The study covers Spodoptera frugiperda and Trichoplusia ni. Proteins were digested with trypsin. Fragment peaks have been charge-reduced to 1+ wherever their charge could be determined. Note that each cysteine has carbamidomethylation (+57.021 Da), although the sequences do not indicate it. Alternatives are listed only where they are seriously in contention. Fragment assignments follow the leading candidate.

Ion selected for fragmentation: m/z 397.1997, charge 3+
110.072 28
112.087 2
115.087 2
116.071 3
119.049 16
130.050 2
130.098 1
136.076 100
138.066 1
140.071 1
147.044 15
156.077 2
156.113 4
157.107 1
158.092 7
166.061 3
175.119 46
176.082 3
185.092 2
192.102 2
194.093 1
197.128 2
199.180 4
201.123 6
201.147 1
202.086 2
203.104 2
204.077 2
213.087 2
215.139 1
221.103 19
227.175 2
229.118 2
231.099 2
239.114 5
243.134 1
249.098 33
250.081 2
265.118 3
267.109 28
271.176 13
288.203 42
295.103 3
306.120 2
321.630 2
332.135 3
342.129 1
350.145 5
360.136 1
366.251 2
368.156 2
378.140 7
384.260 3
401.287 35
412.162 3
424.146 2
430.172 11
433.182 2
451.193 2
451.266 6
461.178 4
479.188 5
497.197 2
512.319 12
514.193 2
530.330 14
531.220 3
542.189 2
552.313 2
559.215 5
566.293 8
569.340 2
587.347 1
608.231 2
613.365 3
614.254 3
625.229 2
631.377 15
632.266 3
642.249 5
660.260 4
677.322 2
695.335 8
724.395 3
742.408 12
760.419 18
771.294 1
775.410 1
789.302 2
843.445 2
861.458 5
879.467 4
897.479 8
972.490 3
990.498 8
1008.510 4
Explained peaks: 136.076 = imm(Y), 175.119 = y1, 288.203 = y2, 401.287 = y3, 249.098 = int. EH-H2O, 267.109 = int. EH, 110.072 = imm(H), 760.419 = y6, 631.377 = y5, 530.330 = y4, 271.176 = y2-NH3, 742.408 = y6-H2O, 512.319 = y4-H2O, 430.172 = b3, 897.479 = y7, 158.092 = y1-NH3, 239.114 = int. EH-CO, 350.145 = int. HET-H2O, 642.249 = b5-H2O, 559.215 = b4, 199.180 = int. LL-CO, 1008.510 = y8-H2O, 879.467 = y7-H2O, 660.260 = b5, 412.162 = b3-H2O, 632.266 = a5, 265.118 = a2, 531.220 = a4, 384.260 = y3-NH3, 613.365 = y5-H2O, 497.197 = int. EHET, 368.156 = int. HET, 227.175 = int. LL, 213.087 = int. ET-H2O, 203.104 = int. ET-CO, 231.099 = int. ET, 789.302 = b6, 321.630 = b5-H2O(2+), 112.087 = imm(R-NH3), 243.134 = int. EL, 215.139 = int. EL-CO, 201.147 = y3(2+), 157.107 = y1-H2O, 771.294 = b6-H2O
Hits:
#1 YEHETELLR (prob. 99%)
Formula: C52H80N14O18
Mass error: -0.2 ppm
Explained intensity: 73%
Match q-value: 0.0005